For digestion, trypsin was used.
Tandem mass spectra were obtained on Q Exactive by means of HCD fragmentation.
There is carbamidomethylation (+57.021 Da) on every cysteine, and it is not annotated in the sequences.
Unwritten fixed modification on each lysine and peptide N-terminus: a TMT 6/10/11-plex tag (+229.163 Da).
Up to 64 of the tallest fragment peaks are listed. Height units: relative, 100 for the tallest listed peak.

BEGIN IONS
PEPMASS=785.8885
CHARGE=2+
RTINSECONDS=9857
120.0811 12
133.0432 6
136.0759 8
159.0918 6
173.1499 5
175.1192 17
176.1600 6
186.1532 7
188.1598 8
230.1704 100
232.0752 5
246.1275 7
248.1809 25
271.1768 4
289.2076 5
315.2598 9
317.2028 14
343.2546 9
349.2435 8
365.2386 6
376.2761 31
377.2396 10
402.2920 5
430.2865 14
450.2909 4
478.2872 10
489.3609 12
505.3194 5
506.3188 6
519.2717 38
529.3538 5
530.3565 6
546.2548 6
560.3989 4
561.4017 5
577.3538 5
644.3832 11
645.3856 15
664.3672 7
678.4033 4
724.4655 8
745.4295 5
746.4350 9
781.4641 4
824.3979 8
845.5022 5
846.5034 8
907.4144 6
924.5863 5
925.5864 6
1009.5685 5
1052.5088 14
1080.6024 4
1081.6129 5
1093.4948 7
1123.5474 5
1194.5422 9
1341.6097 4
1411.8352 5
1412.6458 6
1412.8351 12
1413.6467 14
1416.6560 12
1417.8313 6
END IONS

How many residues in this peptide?
It contains 10 residues.

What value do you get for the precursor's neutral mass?
1569.762 Da, from (m/z − 1.00728) × 2.

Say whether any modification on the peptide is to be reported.
Nope.

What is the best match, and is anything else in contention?
FTWCLDACIR
Estimated confidence: high

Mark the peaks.
immonium F at 120.08, immonium C(cam) at 133.04, immonium W at 159.09, y1 at 175.12, intact tag at 230.17, y2-NH3 at 271.18, a1 at 349.24, b1 at 377.24, a2 at 450.29, b2 at 478.29, y4 at 519.27, b3 at 664.37, b4 at 824.40, y7 at 907.41, b6 at 1052.51, y8 at 1093.49, b7 at 1123.55, y9 at 1194.54